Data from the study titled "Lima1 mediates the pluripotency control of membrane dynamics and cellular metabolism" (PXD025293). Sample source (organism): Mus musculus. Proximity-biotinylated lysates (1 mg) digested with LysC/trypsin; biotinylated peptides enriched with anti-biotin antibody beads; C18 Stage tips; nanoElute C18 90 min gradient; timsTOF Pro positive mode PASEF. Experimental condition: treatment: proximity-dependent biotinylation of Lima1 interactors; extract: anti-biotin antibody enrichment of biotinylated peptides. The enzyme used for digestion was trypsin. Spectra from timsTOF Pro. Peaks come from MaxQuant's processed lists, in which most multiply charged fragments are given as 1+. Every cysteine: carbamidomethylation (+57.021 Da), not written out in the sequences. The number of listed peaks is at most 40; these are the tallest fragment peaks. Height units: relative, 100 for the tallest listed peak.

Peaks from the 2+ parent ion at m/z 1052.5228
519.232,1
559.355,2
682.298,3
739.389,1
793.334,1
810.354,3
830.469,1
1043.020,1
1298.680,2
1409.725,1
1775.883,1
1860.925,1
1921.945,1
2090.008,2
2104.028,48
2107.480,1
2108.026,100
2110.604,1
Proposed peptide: unknown
Neutral mass: 2103.031 Da